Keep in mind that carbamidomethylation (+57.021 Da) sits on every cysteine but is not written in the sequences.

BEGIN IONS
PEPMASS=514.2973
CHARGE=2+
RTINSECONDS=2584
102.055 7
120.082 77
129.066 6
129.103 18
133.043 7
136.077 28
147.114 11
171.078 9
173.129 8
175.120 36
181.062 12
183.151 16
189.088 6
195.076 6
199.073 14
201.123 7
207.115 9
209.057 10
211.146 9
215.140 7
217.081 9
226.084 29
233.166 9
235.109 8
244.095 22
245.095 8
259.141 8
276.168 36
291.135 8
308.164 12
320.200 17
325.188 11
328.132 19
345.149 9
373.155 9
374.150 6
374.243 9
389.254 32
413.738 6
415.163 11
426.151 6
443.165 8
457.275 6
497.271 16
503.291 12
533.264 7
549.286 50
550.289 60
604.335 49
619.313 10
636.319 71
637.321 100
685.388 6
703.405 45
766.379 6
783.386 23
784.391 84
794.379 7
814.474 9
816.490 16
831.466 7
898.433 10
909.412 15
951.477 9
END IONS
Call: NPIVTENLK
Chance of being right: 0.99
Modifications: none | Elemental formula: C45H78N12O15 | Share of listed intensity explained: 25% | Cleavages seen: 7 of 8 | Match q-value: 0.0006 | Neutral mass: 1026.580 Da
Fragment assignments: 102.055 -> imm(E); 129.103 -> y1-H2O; 147.114 -> y1; 195.076 -> b2-NH3; 308.164 -> b3-NH3; 325.188 -> b3; 374.243 -> y3; 457.275 -> y8++; 503.291 -> y4; 604.335 -> y5; 637.321 -> b6-NH3; 685.388 -> y6-H2O; 703.405 -> y6; 816.490 -> y7
Probable second peptide in the scan: ENFSCLTR (2+, m/z 513.74): 175.120 -> y1; 244.095 -> b2; 276.168 -> y2; 389.254 -> y3; 549.286 -> y4; 636.319 -> y5; 783.386 -> y6

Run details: Proteolysis was carried out with trypsin. Spectra were recorded on Orbitrap Fusion Lumos using HCD fragmentation.